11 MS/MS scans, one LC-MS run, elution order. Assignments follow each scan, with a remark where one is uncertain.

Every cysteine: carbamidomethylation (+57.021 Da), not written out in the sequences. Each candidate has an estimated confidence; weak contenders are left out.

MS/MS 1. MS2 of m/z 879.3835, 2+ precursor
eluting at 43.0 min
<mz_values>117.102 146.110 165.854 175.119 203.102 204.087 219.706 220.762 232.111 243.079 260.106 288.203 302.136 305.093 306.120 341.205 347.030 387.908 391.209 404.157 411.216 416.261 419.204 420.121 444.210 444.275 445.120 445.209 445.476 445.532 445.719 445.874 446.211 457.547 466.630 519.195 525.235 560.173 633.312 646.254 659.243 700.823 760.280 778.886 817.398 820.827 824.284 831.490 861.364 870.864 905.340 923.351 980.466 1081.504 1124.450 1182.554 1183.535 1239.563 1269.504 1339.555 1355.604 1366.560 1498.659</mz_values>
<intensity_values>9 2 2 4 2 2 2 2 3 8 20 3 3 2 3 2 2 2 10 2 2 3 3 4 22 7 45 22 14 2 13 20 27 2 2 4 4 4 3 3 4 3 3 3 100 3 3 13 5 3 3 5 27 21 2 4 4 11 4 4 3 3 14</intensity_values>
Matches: {"VCGSDGTTYPSGCQLR": 0.99}
Monoisotopic mass: 1756.7509 Da | Source protein: Insulin-like growth factor-binding protein 7 (IGFBP7, Q16270) | Measured neutral mass: 1756.752 Da
Assigned peaks: 175.119 y1, 288.203 y2, 416.261 y3, 633.312 y5, 817.398 y7, 980.466 y8, 1081.504 y9, 1182.554 y10, 1239.563 y11, 1498.659 y14, 260.106 b2, 404.157 b4, 659.243 b7-H2O, 923.351 b9-H2O, 232.111 a2, 870.864 precursor-NH3++, 203.102 TT internal, 305.093 CGS internal

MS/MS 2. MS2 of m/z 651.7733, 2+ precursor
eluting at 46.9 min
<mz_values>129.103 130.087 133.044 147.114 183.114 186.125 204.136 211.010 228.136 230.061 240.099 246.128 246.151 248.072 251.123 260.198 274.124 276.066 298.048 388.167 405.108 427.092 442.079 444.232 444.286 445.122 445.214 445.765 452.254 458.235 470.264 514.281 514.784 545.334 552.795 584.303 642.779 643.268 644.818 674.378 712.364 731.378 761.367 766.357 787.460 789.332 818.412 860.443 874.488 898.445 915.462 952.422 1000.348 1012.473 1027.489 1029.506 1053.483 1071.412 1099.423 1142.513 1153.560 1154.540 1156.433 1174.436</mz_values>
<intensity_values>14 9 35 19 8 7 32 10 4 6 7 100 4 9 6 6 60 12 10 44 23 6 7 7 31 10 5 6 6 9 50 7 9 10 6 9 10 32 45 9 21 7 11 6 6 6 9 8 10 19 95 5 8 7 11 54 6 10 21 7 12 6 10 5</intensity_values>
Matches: no confident match
Measured neutral mass: 1301.532 Da

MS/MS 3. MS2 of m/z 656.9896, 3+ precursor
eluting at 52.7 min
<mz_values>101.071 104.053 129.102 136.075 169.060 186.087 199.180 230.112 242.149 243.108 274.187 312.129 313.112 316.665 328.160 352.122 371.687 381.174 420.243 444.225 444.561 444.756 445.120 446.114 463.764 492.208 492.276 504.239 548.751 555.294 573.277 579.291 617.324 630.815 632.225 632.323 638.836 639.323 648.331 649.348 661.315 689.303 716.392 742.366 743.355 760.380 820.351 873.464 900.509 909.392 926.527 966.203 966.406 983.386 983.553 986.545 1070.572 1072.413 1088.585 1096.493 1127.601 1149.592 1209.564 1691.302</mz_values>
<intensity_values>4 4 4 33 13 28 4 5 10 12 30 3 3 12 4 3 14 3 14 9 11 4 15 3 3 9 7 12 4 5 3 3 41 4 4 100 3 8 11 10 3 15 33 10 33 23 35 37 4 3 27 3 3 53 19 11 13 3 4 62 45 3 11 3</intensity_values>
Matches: {"KGGETSEMYLIQPDSSVK": 0.90}
Monoisotopic mass: 1967.9510 Da | Source protein: Fibrinogen beta chain (FGB, P02675) | Measured neutral mass: 1967.947 Da
Assigned peaks: 420.243 y4, 632.323 y6, 316.665 y6++, 760.380 y7, 873.464 y8, 986.545 y9, 689.303 b7, 820.351 b8, 492.208 b9++, 1096.493 b10, 548.751 b10++, 1209.564 b11, 129.102 y1-H2O, 742.366 y7-H2O, 743.355 y7-NH3, 371.687 y7-H2O++, 661.315 a7, 242.149 IQ internal, 101.071 Q immonium, 104.053 M immonium, 136.075 Y immonium

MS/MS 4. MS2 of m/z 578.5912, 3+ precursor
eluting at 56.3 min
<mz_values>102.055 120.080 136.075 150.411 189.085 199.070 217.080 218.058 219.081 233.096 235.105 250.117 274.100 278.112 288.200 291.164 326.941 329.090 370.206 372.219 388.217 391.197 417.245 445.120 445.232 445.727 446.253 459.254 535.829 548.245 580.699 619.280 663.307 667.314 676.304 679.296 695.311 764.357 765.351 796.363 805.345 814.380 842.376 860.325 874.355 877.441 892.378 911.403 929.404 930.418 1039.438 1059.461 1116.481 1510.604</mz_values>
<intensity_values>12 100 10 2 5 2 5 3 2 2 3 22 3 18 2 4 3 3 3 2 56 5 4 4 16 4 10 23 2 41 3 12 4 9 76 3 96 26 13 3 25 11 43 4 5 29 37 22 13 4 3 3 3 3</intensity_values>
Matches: {"RFDEFFSEGCAPGSK": 0.99}
Monoisotopic mass: 1732.7515 Da | Source protein: Serotransferrin (TF, P02787) | Measured neutral mass: 1732.752 Da
Assigned peaks: 291.164 y3, 388.217 y4, 459.254 y5, 619.280 y6, 676.304 y7, 805.345 y8, 892.378 y9, 1039.438 y10, 548.245 b4, 695.311 b5, 842.376 b6, 929.404 b7, 370.206 y4-H2O, 911.403 b7-H2O, 667.314 a5, 814.380 a6, 189.085 SE-CO internal, 199.070 SE-H2O internal, 217.080 SE internal, 218.058 GC internal, 235.105 FS internal, 274.100 SEG internal, 102.055 E immonium, 120.080 F immonium

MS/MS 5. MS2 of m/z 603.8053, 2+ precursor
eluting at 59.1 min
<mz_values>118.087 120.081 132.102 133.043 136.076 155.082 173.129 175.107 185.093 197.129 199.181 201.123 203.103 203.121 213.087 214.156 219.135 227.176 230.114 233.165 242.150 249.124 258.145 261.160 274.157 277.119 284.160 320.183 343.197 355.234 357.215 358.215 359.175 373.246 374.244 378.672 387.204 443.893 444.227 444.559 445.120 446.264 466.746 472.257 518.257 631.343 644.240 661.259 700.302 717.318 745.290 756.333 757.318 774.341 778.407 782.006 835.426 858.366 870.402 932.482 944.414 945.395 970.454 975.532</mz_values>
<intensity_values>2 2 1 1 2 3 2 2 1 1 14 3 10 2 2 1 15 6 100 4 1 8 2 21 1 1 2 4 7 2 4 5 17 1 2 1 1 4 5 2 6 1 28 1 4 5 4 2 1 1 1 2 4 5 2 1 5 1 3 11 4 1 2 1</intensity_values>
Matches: {"IICDNTGITTV": 0.99}
Monoisotopic mass: 1205.5962 Da | Measured neutral mass: 1205.596 Da
Assigned peaks: 118.087 y1, 219.135 y2, 320.183 y3, 227.176 b2, 387.204 b3, 717.318 b6, 774.341 b7, 201.123 y2-H2O, 700.302 b6-NH3, 756.333 b7-H2O, 757.318 b7-NH3, 870.402 b8-NH3, 970.454 b9-H2O, 199.181 a2, 133.043 C(cam) immonium

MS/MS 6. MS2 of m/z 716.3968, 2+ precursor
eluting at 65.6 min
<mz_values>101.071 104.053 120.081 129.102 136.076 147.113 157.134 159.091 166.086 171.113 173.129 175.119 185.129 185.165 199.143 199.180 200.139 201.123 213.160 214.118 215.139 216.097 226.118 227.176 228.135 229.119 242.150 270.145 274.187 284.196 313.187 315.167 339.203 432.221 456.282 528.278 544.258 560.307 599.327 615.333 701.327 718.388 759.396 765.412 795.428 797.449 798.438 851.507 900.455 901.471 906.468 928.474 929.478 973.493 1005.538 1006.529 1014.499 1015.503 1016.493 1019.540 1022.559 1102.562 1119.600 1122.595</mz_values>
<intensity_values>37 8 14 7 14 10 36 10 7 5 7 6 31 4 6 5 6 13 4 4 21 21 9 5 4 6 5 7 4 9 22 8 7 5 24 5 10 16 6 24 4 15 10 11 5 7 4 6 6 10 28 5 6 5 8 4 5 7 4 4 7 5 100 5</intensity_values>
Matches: {"AIQPGSINYDLLK": 0.75}
Measured neutral mass: 1430.779 Da
Assigned peaks: 147.113 y1, 765.412 y6, 1022.559 y9, 1119.600 y10, 560.307 y10++, 185.129 b2, 313.187 b3, 129.102 y1-H2O, 1005.538 y9-NH3, 1102.562 y10-NH3, 615.333 y11-H2O++, 157.134 a2, 315.167 SIN internal, 339.203 IQP internal, 101.071 Q immonium, 136.076 Y immonium

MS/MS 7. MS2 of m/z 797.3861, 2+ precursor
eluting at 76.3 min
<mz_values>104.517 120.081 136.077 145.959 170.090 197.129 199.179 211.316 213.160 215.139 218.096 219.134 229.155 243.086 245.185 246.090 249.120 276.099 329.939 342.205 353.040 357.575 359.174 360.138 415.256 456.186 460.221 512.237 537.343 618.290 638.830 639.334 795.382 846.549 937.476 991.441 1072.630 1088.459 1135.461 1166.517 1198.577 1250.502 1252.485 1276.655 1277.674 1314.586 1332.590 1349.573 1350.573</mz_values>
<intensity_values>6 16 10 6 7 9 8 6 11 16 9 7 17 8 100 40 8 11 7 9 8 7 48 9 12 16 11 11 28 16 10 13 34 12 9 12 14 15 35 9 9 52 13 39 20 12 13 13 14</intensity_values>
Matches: {"NMITGTSQADCAVLI": 0.85}
Monoisotopic mass: 1592.7538 Da | Measured neutral mass: 1592.758 Da
Assigned peaks: 245.185 y2, 246.090 b2, 359.174 b3, 460.221 b4, 618.290 b6, 1250.502 b12, 1349.573 b13, 218.096 a2, 1350.573 b13 iso1

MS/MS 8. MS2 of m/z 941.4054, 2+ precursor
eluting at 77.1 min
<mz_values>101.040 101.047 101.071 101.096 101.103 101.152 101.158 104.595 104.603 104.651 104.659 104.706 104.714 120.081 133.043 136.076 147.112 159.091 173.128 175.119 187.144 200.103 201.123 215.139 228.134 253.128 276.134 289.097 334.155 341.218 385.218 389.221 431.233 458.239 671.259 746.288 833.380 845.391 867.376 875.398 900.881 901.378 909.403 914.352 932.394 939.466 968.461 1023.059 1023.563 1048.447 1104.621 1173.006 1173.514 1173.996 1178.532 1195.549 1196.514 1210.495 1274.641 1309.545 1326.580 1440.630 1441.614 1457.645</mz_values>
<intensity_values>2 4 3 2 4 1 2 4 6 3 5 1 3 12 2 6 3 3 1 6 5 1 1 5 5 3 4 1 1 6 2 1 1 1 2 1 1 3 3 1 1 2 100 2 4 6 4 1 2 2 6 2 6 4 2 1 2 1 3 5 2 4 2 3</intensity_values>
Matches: {"FWWENEGVFSM(+15.99)QQR and a sodium ion in place of a proton (+21.982 Da), position not fixed by the fragments": 0.30}
Measured neutral mass: 1880.796 Da
Assigned peaks: 175.119 y1, 431.233 y3, 968.461 y8, 334.155 b2, 671.259 b4, 914.352 b6, 909.403 precursor-CH4SO++, 932.394 precursor-H2O++, 101.071 Q immonium, 120.081 F immonium, 159.091 W immonium

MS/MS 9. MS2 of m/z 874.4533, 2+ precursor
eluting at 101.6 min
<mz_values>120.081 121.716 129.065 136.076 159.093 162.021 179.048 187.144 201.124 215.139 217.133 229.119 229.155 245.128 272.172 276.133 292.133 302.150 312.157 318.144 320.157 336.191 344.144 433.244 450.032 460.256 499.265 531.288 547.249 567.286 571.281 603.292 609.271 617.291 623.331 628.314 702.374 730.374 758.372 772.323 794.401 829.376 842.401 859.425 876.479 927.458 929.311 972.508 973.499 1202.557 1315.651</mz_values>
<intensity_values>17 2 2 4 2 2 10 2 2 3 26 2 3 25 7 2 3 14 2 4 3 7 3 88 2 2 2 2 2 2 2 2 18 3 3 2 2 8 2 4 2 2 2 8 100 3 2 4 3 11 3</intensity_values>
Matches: {"QFLQAAEAIDDIPFGI": 0.90}
Monoisotopic mass: 1746.8829 Da | Source protein: Protein disulfide-isomerase (P4HB, P07237) | Measured neutral mass: 1746.892 Da
Assigned peaks: 336.191 y3, 433.244 y4, 276.133 b2, 859.425 b8, 972.508 b9, 1202.557 b11, 1315.651 b12, 758.372 y7-H2O, 499.265 b4-H2O, 571.281 b5-NH3, 842.401 b8-NH3, 302.150 PFG internal, 344.144 IDD internal, 460.256 FLQA internal, 120.081 F immonium

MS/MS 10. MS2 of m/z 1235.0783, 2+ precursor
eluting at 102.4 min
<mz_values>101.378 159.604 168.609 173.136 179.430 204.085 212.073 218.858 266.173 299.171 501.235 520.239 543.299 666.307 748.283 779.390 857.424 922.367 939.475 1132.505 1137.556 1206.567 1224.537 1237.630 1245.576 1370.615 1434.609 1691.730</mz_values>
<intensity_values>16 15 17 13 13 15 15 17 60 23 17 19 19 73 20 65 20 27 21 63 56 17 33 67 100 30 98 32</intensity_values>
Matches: {"AGICFGDSGGPLICDGIIQGIDSF": 0.60}
Measured neutral mass: 2468.142 Da
Assigned peaks: 666.307 y6, 779.390 y7, 1224.537 y11, 922.367 b10, 1132.505 b12, 1245.576 b13, 520.239 y5-H2O, 299.171 IQG internal

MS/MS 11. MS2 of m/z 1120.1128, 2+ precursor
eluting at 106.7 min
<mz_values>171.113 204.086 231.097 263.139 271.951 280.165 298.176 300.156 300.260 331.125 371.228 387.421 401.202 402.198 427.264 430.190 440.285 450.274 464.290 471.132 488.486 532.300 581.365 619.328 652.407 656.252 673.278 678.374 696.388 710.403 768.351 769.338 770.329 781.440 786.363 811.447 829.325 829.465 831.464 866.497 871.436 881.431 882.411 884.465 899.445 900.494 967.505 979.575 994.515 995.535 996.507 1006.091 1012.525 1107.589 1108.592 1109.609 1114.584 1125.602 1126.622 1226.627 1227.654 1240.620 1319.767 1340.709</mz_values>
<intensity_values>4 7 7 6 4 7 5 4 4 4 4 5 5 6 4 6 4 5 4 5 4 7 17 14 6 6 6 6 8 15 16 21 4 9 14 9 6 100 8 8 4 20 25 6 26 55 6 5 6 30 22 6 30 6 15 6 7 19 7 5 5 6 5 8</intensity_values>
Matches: {"SENVQDLLLLDVAPLSLGLET": 0.99}
Monoisotopic mass: 2238.1995 Da | Source protein: Heat shock 70 kDa protein 1A (HSPA1A, P0DMV8) | Measured neutral mass: 2238.211 Da
Assigned peaks: 532.300 y5, 619.328 y6, 829.465 y8, 900.494 y9, 1114.584 y11, 331.125 b3, 430.190 b4, 673.278 b6, 786.363 b7, 899.445 b8, 1012.525 b9, 1125.602 b10, 1240.620 b11, 231.097 y2-H2O, 401.202 y4-H2O, 811.447 y8-H2O, 656.252 b6-NH3, 768.351 b7-H2O, 769.338 b7-NH3, 881.431 b8-H2O, 882.411 b8-NH3, 994.515 b9-H2O, 1107.589 b10-H2O, 1108.592 b10-NH3, 402.198 a4, 171.113 VA internal, 280.165 PLS-H2O internal, 298.176 PLS internal, 300.156 GLE internal, 371.228 LSLG internal, 581.365 PLSLGL internal

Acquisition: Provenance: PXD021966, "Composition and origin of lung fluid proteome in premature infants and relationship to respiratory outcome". The sample originates from Homo sapiens. Global proteomics of tracheal aspirate and plasma from intubated extremely premature infants with lung injury, to find the composition and origin of lung fluid proteins and candidate biomarkers of later respiratory outcome. This deposit contains tracheal aspirate and plasma runs from different infants. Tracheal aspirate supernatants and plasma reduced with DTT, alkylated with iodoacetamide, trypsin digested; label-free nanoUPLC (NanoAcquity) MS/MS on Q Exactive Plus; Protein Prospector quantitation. Conditions of this sample: material: tracheal aspirate; clinical group: intubated premature infant with lung injury. The digest was prepared with trypsin. Fragmented by HCD.